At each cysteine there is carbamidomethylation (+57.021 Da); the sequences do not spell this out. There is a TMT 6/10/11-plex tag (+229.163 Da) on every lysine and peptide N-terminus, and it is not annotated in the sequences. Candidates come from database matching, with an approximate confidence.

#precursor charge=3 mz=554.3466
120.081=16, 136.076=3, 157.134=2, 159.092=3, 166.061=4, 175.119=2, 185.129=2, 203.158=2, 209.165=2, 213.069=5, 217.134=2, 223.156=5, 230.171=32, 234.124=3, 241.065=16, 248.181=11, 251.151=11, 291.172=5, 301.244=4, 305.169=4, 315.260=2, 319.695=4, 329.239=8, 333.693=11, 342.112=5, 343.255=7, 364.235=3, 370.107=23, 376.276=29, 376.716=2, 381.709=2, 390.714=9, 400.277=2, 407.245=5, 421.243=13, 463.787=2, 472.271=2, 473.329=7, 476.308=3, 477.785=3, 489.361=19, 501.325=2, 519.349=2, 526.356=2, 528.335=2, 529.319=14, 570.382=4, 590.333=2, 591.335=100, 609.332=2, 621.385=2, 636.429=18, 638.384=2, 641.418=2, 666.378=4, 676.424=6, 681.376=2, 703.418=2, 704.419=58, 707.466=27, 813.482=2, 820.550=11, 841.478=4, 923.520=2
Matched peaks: 376.276 y1 +K, 489.361 y2 +L, 636.429 y3 +F, 707.466 y4 +A, 820.550 y5 +L, 329.239 b1 +V, 476.308 b2 +F, 591.335 b3 +D, 704.419 b4 +I, 841.478 b5 +H, 421.243 b5++, 477.785 b6++ +L, 301.244 a1, 676.424 a4, 813.482 a5, 157.134 internal LA-CO, 185.129 internal LA, 223.156 internal IH-CO, 251.151 internal IH, 364.235 internal IHL, 120.081 F immonium, 230.171 cleaved tag
Best match: VFDIHLAFLK [very strong, 99%]
PTMs: only the fixed ones | Chemical formula: C76[13C]8H131N15[15N]2O17 | Calculated monoisotopic mass: 1660.0118 Da | Precursor mass error: +3.7 ppm | Explained intensity: 66% | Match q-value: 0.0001 | Taxon: Mus musculus

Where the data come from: The analysed material came from Mus musculus. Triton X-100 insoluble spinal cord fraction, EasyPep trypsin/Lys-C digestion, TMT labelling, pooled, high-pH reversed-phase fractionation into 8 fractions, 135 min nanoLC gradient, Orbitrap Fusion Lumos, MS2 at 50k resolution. Digestion enzyme: trypsin. The mass spectrometer used for acquisition was Orbitrap Fusion Lumos.